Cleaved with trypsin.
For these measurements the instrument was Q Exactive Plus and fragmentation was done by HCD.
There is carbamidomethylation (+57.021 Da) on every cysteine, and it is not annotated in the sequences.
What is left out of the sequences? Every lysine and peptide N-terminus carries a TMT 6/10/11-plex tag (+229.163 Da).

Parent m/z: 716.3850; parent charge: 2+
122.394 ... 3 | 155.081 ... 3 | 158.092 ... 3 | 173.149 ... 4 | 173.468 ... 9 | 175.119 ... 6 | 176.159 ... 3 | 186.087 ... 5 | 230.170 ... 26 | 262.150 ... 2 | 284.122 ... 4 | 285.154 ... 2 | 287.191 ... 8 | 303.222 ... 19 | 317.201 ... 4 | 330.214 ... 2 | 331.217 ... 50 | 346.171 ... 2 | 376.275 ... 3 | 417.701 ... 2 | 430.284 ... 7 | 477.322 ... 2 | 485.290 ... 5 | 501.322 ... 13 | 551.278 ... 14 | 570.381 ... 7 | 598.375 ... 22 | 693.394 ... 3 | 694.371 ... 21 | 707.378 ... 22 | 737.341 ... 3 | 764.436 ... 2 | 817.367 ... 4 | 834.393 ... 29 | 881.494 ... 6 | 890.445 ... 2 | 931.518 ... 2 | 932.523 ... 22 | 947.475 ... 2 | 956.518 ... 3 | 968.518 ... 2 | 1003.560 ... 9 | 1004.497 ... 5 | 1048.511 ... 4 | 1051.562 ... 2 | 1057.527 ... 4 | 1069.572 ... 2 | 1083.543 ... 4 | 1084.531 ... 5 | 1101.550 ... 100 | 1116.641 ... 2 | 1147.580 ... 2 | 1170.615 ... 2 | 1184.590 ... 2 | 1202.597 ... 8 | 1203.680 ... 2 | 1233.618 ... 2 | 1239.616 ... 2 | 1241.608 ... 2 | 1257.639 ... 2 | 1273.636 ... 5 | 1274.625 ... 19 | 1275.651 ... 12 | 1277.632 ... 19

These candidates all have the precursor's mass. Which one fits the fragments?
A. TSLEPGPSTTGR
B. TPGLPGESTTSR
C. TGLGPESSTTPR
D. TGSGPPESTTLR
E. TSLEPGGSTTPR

Option B.

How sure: 0.99
Peaks accounted for: int(PG) 155.081, y1-NH3 158.092, y1 175.119, tag ion 230.170, y2 262.150, int(PGE) 284.122, a1 303.222, b1 331.217, y3-NH3 346.171, y8^2 417.701, b3 485.290, y5 551.278, a4 570.381, b4 598.375, precursor-H2O^2 707.378, y7 737.341, y8-NH3 817.367, y8 834.393, b7 881.494, y9 947.475, b8 968.518, y10 1004.497, b9-H2O 1051.562, b9 1069.572, y11-H2O 1083.543, y11-NH3 1084.531, y11 1101.550, b10 1170.615, b11 1257.639